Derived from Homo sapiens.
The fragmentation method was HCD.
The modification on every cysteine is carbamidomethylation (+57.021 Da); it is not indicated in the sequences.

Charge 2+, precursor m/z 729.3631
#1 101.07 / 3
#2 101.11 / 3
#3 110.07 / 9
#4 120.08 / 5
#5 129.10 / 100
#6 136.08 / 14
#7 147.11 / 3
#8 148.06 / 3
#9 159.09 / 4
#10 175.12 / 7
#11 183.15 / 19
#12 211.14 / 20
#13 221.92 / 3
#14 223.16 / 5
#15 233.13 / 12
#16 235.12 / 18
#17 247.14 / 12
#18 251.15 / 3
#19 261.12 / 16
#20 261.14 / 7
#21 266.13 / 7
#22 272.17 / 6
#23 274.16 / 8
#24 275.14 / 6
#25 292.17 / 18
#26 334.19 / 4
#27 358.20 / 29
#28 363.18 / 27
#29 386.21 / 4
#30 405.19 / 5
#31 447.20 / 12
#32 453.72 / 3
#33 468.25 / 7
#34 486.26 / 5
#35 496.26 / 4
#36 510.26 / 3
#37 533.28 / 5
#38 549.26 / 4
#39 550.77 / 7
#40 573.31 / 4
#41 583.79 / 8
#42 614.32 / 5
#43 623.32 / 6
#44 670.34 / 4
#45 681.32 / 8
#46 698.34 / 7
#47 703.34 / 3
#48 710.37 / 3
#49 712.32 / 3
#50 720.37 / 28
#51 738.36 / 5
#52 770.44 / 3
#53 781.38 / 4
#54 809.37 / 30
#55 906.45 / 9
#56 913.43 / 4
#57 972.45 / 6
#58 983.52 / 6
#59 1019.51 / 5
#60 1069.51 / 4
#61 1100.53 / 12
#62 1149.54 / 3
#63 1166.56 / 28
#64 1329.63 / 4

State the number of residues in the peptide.
The peptide has 11 residues.

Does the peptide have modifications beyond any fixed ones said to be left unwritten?
No reportable modification.

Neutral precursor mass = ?
By the relation M = (m/z − 1.00728) × 2, M is 1456.712 Da.

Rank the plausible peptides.
KYPYWPHQPIE (near certain)

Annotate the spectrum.
809.37: internal PYWPHQ
358.20: y3
1166.56: y9
720.37: y6
363.18: internal PHQ
292.17: b2
136.08: imm. Y
447.20: internal PYW
1100.53: b8
906.45: y7
110.07: imm. H
583.79: y9++
274.16: b2-H2O
681.32: internal PYWPH
261.14: y2
550.77: b8++
468.25: y4-H2O
623.32: y5
275.14: b2-NH3
738.36: b5
486.26: y4
1069.51: y8
573.31: internal PHQPI
549.26: internal WPHQ
159.09: imm. W
1329.63: y10
101.07: imm. Q
710.37: a5
101.11: a1
703.34: y6-NH3
1149.54: y9-NH3
148.06: y1

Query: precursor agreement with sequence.
Expected m/z 729.3642; deviation -1.6 ppm.

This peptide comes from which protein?
ATP synthase peripheral stalk subunit d, mitochondrial (ATP5PD, O75947), residues 149 to 159.

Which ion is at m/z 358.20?
The peak at m/z 358.20 comes from y3, that is, the last 3 residues (PIE), charge 1+.

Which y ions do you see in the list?
y1, y2, y3, y4, y5, y6, y7, y8, y9 and y10.